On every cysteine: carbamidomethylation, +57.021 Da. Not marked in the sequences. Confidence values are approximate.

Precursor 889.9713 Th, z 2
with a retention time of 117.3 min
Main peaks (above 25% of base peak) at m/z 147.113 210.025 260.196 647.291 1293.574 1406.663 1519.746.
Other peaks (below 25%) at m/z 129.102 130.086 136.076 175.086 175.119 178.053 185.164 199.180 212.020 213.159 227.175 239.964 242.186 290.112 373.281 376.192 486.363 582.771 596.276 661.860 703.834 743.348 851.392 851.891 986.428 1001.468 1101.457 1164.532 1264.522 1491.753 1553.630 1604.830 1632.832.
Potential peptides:
- VLEDMRQEYELIIK	secure
Modifications: none; Cleavages seen: 8 of 13; Protein: Keratin, type I cytoskeletal 23 (KRT23, Q9C075); Protein positions: 240-253; Taxon: Homo sapiens; Precursor neutral mass: 1777.928 Da; Order taken from the database: V1-L2, E3-D4, M5-E8
Matched peaks: y_1-H2O+ (129.102) | y_1-NH3+ (130.086) | imm. Y (136.076) | y_1+ (147.113) | a_2+ (185.164) | LI-CO internal (199.180) | b_2+ (213.159) | LI internal (227.175) | y_2-H2O+ (242.186) | y_2+ (260.196) | y_3+ (373.281) | y_4+ (486.363) | b_9++ (582.771) | b_10++ (647.291) | y_10++ (661.860) | b_11++ (703.834) | b_8+ (1001.468) | b_9+ (1164.532) | b_10+ (1293.574) | b_11+ (1406.663) | a_12+ (1491.753) | b_12+ (1519.746) | a_13+ (1604.830) | b_13+ (1632.832)

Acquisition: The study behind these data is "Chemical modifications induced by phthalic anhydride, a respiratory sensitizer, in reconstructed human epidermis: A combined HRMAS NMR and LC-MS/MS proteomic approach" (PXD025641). Origin (species): Homo sapiens. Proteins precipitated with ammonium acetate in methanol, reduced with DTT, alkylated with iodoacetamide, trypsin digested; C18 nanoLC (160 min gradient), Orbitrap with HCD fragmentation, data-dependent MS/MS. Experimental condition: material: reconstructed human epidermis. Digestion: trypsin. MS instrument: Q Exactive HF.